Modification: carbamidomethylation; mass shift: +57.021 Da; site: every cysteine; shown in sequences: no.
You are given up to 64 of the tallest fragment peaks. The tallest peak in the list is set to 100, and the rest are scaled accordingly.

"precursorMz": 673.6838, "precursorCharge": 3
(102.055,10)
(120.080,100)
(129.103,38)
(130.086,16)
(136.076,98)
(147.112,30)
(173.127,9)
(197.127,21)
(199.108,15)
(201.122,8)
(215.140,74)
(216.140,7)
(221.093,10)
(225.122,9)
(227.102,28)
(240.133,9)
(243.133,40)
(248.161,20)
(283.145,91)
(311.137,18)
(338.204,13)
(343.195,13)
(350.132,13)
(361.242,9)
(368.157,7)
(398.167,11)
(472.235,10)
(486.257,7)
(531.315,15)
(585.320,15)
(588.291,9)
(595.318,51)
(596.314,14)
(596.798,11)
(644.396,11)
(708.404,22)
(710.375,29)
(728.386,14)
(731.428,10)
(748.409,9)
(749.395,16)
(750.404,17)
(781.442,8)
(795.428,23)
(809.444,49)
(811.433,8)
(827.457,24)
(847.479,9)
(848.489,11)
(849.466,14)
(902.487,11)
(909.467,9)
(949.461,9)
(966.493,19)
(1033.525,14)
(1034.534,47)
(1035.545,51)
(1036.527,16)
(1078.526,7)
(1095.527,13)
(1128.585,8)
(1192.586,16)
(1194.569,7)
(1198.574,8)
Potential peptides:
1. ELLEKDVPEGNSLSM[Oxidation]ITK (confident, 99%)
Calculated mass: 2018.0242 Da; Mass error: +2.7 ppm; Explained intensity: 58%
Ion assignments: a1 = 102.055 | y1-H2O = 129.103 | y1-NH3 = 130.086 | y1 = 147.112 | int SL-CO = 173.127 | int VP = 197.127 | int PE-CO = 199.108 | int SL = 201.122 | a2 = 215.140 | b2-H2O = 225.122 | int PE = 227.102 | b2 = 243.133 | y2 = 248.161 | b3-H2O = 338.204 | int KDV = 343.195 | y3 = 361.242 | int PEGN = 398.167 | int LEKD = 486.257 | y5-CH4SO = 531.315 | y11-NH3++ = 588.291 | y5 = 595.318 | y11++ = 596.798 | y6-CH4SO = 644.396 | y6 = 708.404 | b6-H2O = 710.375 | b6 = 728.386 | y7-CH4SO = 731.428 | y7 = 795.428 | b7-H2O = 809.444 | b7 = 827.457 | y8 = 909.467 | y9-NH3 = 949.461 | y9 = 966.493 | b9-H2O = 1035.545 | b9-NH3 = 1036.527 | y10-NH3 = 1078.526 | y10 = 1095.527 | y11-CH4SO = 1128.585 | y11 = 1192.586

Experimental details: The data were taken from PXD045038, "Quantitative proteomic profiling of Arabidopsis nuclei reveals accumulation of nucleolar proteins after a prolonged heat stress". Organism: Arabidopsis thaliana. Protease for the digest: trypsin. Spectra from Q Exactive Plus.